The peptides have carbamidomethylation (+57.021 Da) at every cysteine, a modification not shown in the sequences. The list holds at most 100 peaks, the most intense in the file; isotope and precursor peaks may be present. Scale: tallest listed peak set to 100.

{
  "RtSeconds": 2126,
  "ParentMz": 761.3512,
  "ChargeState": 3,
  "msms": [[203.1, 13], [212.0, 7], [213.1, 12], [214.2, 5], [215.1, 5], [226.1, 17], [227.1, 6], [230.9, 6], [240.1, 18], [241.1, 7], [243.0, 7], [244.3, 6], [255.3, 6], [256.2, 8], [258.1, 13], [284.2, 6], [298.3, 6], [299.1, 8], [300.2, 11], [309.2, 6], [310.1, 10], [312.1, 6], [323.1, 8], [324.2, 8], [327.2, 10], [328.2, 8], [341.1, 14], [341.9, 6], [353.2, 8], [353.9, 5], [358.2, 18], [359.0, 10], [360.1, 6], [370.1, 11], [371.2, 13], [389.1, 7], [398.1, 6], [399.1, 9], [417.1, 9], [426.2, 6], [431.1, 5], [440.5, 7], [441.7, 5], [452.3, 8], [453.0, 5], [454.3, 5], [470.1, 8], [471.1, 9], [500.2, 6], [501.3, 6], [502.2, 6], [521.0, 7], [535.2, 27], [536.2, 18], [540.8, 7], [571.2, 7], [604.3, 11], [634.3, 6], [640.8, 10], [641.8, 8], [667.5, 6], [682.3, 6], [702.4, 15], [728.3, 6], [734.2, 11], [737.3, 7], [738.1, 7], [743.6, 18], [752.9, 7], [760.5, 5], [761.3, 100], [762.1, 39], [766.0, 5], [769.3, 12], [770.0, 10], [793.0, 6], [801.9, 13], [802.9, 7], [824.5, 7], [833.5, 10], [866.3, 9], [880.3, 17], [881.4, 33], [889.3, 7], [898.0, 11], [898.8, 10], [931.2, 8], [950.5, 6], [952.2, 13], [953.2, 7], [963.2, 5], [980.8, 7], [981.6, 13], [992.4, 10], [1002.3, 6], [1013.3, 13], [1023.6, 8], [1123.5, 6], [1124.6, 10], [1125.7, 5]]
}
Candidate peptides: {"EQTEEQAADRFGIM(ox)NELER": 0.99}
Mods: oxidation on M14
Theoretical neutral mass: 2281.0281 Da
Precursor mass error: +1.6 ppm
Bonds covered: 8 of 18
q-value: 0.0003
Precursor neutral mass: 2281.032 Da
Residues the ladder does not order: E1-Q2, T3-E4, A8-D9, F11-E16, L17-R19
Ion assignments:
| m/z | ion |
|---|---|
| 258.1 | b2+ |
| 417.1 | y3+ |
| 470.1 | b4-H2O+ |
| 640.8 | y10++ |
| 728.3 | b6-NH3+ |
| 734.2 | y12++ |
| 769.3 | y13++ |
| 833.5 | y14++ |
| 898.0 | y15++ |
| 1002.3 | b9+ |
| 1013.3 | y17++ |
| 1124.6 | y9+ |
| 1125.7 | y9+ 13C |

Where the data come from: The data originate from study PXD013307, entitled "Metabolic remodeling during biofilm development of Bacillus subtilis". Sampled organism(s): Bacillus subtilis subsp. subtilis NCIB 3610 = ATCC 6051 = DSM 10. Conditions of this sample: strain: NCIB 3610; material: pellicle biofilm cells; time: 32 h. Protease for the digest: trypsin. Note that fragmentation was by HCD. Fragment m/z values are accurate only to about 0.5.